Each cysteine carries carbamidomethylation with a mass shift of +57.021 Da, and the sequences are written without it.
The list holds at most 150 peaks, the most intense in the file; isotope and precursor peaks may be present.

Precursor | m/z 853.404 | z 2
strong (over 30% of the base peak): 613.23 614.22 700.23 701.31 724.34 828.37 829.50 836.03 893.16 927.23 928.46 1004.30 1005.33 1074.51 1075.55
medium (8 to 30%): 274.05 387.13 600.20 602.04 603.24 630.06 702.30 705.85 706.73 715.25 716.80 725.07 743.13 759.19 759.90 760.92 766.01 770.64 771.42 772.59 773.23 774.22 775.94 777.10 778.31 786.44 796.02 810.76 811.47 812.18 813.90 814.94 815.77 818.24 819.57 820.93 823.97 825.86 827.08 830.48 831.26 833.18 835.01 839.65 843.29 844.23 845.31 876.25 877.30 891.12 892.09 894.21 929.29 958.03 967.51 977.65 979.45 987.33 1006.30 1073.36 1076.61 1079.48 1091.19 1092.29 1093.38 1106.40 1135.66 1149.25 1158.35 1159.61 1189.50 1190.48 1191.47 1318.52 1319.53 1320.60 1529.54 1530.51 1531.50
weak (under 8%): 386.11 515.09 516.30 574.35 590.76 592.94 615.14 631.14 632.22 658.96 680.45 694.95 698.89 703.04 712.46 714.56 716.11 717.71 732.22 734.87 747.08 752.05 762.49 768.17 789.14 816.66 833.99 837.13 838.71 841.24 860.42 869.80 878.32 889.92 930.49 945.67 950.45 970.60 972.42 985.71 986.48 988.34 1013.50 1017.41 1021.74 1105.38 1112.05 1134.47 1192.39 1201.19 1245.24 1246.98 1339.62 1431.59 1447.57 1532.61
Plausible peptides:
1) WAQEDFVQ(deam)SPELVR selected as M+1 - 35%
2) WAQ(deam)EDFVQSPELVR selected as M+1 - 20%
3) WAQ(deam)EDFVQ(deam)SPELVR - 20%
Labelled peaks (first sequence):
274.05: y2
386.11: b3
387.13: y3
515.09: b4
516.30: y4
613.23: y5
630.06: b5
631.14: b5 M+1
700.23: y6
701.31: y6 M+1
724.34: y12²⁺
759.19: b6-H2O
759.90: y13²⁺
777.10: b6
876.25: b7
987.33: b8-H2O
1005.33: b8
1006.30: b8 M+1
1075.55: y9
1076.61: y9 M+1
1092.29: b9
1189.50: b10
1190.48: y10
1191.47: y10 M+1
1318.52: b11
1319.53: y11
1320.60: y11 M+1
1431.59: b12
1447.57: y12

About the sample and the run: Proteins were subjected to digestion with trypsin. For these spectra the fragmentation method was CID. MS2 resolution: low (0.5 m/z tolerance).